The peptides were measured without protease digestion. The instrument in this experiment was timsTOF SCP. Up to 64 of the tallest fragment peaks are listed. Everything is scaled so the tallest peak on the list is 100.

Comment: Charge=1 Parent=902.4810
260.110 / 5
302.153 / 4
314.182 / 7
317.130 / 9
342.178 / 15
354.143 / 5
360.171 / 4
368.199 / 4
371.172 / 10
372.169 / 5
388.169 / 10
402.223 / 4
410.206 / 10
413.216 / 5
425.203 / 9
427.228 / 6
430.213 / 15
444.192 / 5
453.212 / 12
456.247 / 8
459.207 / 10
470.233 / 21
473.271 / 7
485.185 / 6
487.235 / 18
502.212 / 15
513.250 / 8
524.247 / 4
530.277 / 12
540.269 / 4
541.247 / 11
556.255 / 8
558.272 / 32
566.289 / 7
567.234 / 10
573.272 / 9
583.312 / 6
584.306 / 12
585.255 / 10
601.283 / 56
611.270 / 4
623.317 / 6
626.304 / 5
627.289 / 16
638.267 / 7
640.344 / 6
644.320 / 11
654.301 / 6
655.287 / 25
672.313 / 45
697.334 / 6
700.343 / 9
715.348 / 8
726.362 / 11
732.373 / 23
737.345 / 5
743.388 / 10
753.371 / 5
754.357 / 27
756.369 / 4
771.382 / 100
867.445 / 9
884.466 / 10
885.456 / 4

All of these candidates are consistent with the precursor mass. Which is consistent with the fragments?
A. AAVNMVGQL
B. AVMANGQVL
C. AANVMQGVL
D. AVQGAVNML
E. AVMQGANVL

E = AVMQGANVL.

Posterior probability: 99%
Peaks accounted for:
260.110 MQ internal
302.153 b3+
317.130 MQG internal
342.178 GANV internal
371.172 QGAN internal
372.169 QGAN internal 13C
388.169 MQGA internal
402.223 a4+
430.213 b4+
456.247 y5-NH3+
473.271 y5+
487.235 b5+
530.277 a6+
541.247 b6-NH3+
558.272 b6+
584.306 y6-NH3+
644.320 a7+
654.301 b7-H2O+
655.287 b7-NH3+
672.313 b7+
715.348 y7-NH3+
732.373 y7+
743.388 a8+
753.371 b8-H2O+
754.357 b8-NH3+
771.382 b8+
884.466 p-H2O+
885.456 p-NH3+